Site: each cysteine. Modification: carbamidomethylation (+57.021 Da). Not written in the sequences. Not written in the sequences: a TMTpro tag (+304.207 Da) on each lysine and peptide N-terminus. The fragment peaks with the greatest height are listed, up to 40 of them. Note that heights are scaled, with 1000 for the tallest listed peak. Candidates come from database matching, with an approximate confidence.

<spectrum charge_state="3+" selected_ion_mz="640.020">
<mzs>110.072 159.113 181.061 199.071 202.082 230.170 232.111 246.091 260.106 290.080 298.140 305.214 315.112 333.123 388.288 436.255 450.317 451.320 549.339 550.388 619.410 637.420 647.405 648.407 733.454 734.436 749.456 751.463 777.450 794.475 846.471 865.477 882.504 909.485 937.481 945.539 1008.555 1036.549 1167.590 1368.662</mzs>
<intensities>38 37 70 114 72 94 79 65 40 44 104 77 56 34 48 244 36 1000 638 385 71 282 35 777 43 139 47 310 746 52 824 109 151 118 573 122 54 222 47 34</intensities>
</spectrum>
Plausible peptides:
- MIVECVMNSVK, 0.99
Modifications: only the fixed ones; Chemical formula: C70[13C]14H146N16[15N]4O23S3; Explained intensity: 80%; Backbone bonds with an ion: 10 of 10; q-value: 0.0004; Protein: Fatty acid-binding protein, epidermal (LOC103052764, A0A9F2R0R4); Residues: 118-128; Neutral mass: 1917.038 Da; Stretches of unproven order: none
Ion assignments: 202.082 -> internal NS | 232.111 -> internal CV-28 | 246.091 -> internal MN | 260.106 -> internal CV | 290.080 -> internal EC | 305.214 -> whole tag | 315.112 -> internal MNS-18 | 333.123 -> internal MNS | 436.255 -> b1 | 451.320 -> y1 | 549.339 -> b2 | 550.388 -> y2 | 619.410 -> y3-18 | 637.420 -> y3 | 648.407 -> b3 | 733.454 -> y4-18 | 734.436 -> y4-17 | 749.456 -> a4 | 751.463 -> y4 | 777.450 -> b4 | 865.477 -> y5-17 | 882.504 -> y5 | 909.485 -> a5 | 937.481 -> b5 | 1008.555 -> a6 | 1036.549 -> b6 | 1167.590 -> b7 | 1368.662 -> b9

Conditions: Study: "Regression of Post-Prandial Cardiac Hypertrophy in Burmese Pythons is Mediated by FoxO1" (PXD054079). The origin of the sample is Python bivittatus. Sample conditions: material: heart ventricle tissue; mixed: pooled feeding timepoints (TMT multiplex). Proteins were cut into peptides with trypsin. Mass spectrometer used: Q Exactive HF-X. Processing: isotope clusters collapsed and converted to charge 1; other peaks left as measured.